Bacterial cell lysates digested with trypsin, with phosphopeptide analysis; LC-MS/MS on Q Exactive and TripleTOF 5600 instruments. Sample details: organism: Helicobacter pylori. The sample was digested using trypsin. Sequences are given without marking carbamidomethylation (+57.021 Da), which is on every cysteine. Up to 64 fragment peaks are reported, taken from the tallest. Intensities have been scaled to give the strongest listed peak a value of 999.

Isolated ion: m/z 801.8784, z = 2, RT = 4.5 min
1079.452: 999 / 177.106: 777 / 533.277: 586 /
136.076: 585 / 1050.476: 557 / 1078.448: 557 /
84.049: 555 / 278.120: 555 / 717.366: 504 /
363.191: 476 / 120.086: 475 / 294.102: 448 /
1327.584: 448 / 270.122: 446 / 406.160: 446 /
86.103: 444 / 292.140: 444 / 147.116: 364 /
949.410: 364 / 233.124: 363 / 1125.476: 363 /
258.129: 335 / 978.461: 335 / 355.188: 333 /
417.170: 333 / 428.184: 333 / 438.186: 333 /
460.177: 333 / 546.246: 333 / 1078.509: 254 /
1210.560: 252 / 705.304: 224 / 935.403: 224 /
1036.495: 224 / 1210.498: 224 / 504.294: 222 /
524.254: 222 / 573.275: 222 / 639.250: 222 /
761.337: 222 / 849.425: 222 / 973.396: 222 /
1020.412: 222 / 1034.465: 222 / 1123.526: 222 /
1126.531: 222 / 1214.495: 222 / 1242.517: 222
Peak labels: 147.12 = y1; 363.19 = y3; 533.28 = y5; 1036.50 = y9; 1123.53 = y10; 1210.56 = y11; 292.14 = b3; 1327.58 = b13; 177.11 = a2
Possible sequences:
* GFSTSSTCEIGLSEK 99%
Elemental formula: C66H107N17O27S; Matched intensity: 21%; Bonds covered: 8 of 14; Neutral mass: 1601.742 Da; Stretches of unproven order: G1-S3, T7-I10, G11-L12